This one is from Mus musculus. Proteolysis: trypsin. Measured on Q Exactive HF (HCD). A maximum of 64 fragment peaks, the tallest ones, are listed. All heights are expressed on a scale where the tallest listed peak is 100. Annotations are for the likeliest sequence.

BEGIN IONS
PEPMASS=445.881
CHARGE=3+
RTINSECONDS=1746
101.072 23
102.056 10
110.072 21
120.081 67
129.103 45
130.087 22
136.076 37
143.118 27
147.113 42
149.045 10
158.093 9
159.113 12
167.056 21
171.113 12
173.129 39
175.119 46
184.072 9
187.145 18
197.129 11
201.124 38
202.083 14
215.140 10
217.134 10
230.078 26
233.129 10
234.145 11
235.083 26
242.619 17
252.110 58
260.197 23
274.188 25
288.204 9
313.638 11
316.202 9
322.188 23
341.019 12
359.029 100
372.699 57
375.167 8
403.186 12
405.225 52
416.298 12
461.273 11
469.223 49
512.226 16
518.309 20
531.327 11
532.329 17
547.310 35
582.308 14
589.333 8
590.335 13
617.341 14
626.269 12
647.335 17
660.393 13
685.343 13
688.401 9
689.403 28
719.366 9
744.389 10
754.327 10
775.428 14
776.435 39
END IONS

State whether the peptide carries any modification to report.
Yes, modified as follows: oxidation on M8.

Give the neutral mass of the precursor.
Subtract 1.00728 from the m/z and multiply the result by 3: 1334.621 Da.

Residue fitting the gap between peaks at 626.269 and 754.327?
Between the peaks lies a gap of 128.058, matching glutamine (Q), for which the residue mass is 128.059.

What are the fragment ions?
101.072 → imm. Q
110.072 → imm. H
120.081 → imm. F
136.076 → imm. Y
158.093 → y(1)-NH3
175.119 → y(1)
235.083 → b(2)-NH3
252.110 → b(2)
313.638 → b(5) 2+
322.188 → y(2)
375.167 → internal PYN
405.225 → y(3)-CH4SO
469.223 → y(3)
512.226 → b(4)
518.309 → y(4)-CH4SO
582.308 → y(4)
626.269 → b(5)
754.327 → b(6)

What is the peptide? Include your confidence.
NHPYNQIM[Oxidation]FR (high, 99%)

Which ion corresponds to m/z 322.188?
It is y(2) at m/z 322.188: the last 2 residues (FR), charge 1+.

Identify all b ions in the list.
b2, b4, b5 and b6.